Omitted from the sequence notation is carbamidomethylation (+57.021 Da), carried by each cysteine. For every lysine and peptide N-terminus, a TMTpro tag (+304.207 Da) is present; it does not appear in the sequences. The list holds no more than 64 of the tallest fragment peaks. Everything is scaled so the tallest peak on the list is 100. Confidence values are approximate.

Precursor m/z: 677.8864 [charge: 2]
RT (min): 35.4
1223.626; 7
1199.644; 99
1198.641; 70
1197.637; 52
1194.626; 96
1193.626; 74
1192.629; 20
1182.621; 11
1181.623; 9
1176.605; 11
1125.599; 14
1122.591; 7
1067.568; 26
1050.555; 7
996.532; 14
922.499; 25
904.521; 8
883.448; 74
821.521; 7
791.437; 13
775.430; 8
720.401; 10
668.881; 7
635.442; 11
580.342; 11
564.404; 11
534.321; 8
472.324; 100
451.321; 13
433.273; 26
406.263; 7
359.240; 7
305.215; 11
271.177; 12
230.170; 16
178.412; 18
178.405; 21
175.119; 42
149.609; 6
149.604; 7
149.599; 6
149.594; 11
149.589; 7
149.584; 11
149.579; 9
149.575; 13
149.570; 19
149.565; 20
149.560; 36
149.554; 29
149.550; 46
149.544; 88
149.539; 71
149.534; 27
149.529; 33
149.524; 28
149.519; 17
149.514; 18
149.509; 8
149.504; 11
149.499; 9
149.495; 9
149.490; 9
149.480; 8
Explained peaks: 175.12: y1+, 359.24: y3+, 472.32: y4+, 775.43: y7+, 922.50: y8+, 433.27: b1+, 580.34: b2+, 883.45: b5+, 996.53: b6+, 1067.57: b7+, 271.18: y2-NH3+, 668.88: precursor-H2O++, 305.22: intact tag
Call: QFTSDIALR
Estimated confidence: very strong, 99%
Precursor error: +0.4 ppm
Intensity explained: 24%
Bond coverage: 6 of 8
From protein: Protein zyg-11 homolog B (ZYG11B, Q9C0D3)
Residues: 249-257

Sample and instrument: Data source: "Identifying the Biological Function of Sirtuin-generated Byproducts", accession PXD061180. Source species: Homo sapiens. The sample: strain: HCT116; material: cell lysate; extract: soluble fraction after 48-58 °C heat gradient; multiplexed treatments: water control, O-acetyl-ADP-ribose, ADP-ribose, nicotinamide, NAD, AMP (1 mM each). Digestion protease: trypsin. Run on Orbitrap Fusion Lumos, fragmented with HCD.